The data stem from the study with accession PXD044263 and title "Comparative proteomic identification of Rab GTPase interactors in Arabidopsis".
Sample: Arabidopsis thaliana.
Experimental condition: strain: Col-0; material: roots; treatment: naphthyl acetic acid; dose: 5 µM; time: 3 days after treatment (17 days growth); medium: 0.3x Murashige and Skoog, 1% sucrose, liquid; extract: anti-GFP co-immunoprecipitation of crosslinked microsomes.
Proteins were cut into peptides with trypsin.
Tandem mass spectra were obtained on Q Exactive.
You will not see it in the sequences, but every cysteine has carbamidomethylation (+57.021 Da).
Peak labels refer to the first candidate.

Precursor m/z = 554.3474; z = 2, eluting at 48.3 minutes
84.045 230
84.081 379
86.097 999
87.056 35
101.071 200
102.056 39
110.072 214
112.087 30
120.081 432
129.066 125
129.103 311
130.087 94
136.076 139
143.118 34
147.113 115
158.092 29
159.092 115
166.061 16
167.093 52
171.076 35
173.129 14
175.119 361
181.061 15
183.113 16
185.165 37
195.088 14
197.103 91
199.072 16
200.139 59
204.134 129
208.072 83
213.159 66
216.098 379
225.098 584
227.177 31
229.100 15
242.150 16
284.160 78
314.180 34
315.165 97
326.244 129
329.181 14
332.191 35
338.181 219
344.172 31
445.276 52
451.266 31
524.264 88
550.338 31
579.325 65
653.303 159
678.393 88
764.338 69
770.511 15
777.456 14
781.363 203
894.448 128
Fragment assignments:
mz,ion
86.097,Imm-L/I
225.098,b2
84.081,Imm-K-NH3
129.103,y1-H2O
84.045,Imm-Q-NH3
338.181,b3
110.072,Imm-H
101.071,Imm-Q
326.244,internal LLV
204.134,y2
147.113,y1
315.165,y3-NH3
130.087,y1-NH3
197.103,a2
445.276,y4
332.191,y3
314.180,y3-H2O
451.266,b4
550.338,b5
770.511,y7
What it could be: {"SHLLVLLQGK": 0.99}
Modified residues: none
Matched intensity: 56%
Cleavages seen: 8 of 9
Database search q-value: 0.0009
Neutral mass: 1106.680 Da
Probably mixed in: TNIQEYWR, charge 2, m/z 555.27; its peaks: y1 175.119, b2 216.098, b3 329.181, y3 524.264, y4 653.303, y5 781.363, y6 894.448